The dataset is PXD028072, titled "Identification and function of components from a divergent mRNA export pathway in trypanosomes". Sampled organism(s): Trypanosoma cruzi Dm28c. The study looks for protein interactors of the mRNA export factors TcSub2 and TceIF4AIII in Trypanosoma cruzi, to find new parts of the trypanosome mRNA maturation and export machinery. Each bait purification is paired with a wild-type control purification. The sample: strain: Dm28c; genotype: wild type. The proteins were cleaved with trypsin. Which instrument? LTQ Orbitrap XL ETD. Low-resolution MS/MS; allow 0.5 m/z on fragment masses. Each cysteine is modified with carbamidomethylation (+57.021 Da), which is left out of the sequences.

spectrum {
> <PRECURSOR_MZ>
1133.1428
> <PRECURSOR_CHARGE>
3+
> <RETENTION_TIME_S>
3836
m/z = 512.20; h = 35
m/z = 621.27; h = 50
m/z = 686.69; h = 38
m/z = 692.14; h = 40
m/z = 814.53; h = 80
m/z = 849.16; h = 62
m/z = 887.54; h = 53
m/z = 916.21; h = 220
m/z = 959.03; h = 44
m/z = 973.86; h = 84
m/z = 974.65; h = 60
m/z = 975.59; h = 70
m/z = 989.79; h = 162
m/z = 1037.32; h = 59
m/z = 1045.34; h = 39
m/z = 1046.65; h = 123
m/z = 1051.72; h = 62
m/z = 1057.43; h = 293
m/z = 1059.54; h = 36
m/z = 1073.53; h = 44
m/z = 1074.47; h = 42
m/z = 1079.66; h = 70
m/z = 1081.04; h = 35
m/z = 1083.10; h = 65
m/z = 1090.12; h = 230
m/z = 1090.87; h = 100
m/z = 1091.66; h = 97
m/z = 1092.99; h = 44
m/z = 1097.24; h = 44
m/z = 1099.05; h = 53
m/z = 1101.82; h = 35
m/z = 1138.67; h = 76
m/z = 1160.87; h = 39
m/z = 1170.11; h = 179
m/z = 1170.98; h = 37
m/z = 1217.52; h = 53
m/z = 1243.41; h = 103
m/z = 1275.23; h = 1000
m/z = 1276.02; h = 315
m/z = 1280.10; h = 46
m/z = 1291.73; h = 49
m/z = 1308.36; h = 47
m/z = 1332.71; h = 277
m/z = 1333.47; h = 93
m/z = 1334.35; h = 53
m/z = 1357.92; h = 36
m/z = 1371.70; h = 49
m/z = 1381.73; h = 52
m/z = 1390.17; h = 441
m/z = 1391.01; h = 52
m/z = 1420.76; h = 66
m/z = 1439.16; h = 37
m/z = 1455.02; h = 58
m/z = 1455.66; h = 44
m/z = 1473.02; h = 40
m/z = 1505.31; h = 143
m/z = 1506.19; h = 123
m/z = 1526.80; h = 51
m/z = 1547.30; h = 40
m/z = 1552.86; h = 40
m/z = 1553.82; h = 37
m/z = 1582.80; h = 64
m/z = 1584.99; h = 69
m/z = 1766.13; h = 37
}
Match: DICTEDDPLCSNFGFEDYDLSRPTPM[Oxidation]MR
Conf.: 0.50
Competing matches: DICTEDDPLCSNFGFEDYDLSRPTPMM[Oxidation]R (0.50)
Positional isomers that this scan does not fully resolve.
Protein: dolichyl-diphosphooligosaccharide--protein glycotransferase (TCDM_07896, V5BDM6); Residues: 689-716
Fragment ions, taking the likeliest candidate:
- 1275.23: y21^2+
- 1390.17: y23^2+
- 1057.43: y26^3+
- 1332.71: y22^2+
- 1090.12: y18^2+ or b18^2+
- 916.21: y15^2+
- 1170.11: y19^2+
- 989.79: y16^2+
- 1505.31: y25^2+
- 1046.65: y17^2+
- 849.16: b7
- 1473.02: b25^2+
- 1059.54: b9